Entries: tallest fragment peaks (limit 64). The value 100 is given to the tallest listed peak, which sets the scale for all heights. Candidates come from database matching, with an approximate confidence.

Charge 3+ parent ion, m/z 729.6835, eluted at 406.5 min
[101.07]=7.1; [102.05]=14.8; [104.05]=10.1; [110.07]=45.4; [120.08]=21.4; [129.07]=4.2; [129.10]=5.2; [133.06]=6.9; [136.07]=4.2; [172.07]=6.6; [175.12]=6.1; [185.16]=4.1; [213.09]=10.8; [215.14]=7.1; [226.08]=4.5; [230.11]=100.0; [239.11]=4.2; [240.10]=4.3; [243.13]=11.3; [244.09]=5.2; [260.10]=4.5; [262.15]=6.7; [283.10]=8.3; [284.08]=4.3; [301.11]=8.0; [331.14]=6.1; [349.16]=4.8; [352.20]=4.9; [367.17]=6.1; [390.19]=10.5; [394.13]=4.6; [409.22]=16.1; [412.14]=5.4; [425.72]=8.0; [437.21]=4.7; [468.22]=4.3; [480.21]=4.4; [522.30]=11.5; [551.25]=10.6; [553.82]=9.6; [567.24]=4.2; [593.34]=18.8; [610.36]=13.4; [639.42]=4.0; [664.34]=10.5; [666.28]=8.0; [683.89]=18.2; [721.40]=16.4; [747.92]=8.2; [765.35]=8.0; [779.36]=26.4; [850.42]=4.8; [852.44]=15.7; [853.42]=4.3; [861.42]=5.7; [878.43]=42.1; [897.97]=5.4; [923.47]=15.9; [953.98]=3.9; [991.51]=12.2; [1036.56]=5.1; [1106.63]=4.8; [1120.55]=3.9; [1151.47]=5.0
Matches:
#1 FSTGDQIDDTALAMQALFSR: high, 90%
Mods: none; Molecular formula: C94H147N25O33S; Calculated monoisotopic mass: 2186.0314 Da; Precursor error: -1.2 ppm; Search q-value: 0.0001; Source protein: Eukaryotic translation initiation factor 3 subunit F (TRIADDRAFT_51319, B3RIH4); Precursor neutral mass: 2186.029 Da; Order taken from the database: F1-A11
Identified fragments: 101.07 -> imm Q; 104.05 -> imm M; 120.08 -> imm F; 175.12 -> y1; 262.15 -> y2; 301.11 -> internal-GDQ; 331.14 -> internal-AMQ; 352.20 -> y6-H2O++; 409.22 -> y3; 522.30 -> y4; 593.34 -> y5; 721.40 -> y6; 852.44 -> y7; 923.47 -> y8; 1036.56 -> y9

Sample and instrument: Sample species: Trichoplax sp. H2. Sample conditions: material: whole animals. For digestion, trypsin was used. Acquisition: HCD on Q Exactive.